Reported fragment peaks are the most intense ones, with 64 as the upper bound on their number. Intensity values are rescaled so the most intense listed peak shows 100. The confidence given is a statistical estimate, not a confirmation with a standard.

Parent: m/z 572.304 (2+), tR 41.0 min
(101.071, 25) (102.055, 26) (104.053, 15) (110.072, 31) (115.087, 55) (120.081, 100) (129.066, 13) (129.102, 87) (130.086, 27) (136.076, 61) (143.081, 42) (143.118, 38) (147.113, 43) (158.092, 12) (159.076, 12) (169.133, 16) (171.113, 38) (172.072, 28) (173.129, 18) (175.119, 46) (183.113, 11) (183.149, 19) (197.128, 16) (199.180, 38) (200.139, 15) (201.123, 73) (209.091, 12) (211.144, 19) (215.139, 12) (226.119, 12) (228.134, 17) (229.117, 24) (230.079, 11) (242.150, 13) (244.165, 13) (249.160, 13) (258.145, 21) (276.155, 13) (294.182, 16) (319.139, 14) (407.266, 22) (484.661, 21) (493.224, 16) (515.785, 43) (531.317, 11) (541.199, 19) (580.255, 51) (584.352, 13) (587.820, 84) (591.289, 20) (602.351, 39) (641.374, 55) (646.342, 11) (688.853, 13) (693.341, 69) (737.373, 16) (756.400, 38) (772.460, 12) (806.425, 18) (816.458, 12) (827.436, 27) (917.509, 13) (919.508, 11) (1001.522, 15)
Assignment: AAGGDGIAAAIEK
Confidence in the match: firm
Theoretical neutral mass: 1142.5932 Da | Matched intensity: 22% | Cleavages seen: 6 of 12 | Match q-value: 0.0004 | Species: Drosophila melanogaster | Stretches of unproven order: G3-D5, G6-I7, A9-I11
Peak assignments:
147.113 → y1
276.155 → y2
531.317 → y5
602.351 → y6
772.460 → y8
1001.522 → y11
143.081 → b2
129.102 → y1-H2O
130.086 → y1-NH3
258.145 → y2-H2O
115.087 → a2
102.055 → immonium E

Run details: Taxon: Drosophila melanogaster. The sample was digested using trypsin. For these measurements the instrument was Q Exactive and fragmentation was done by HCD.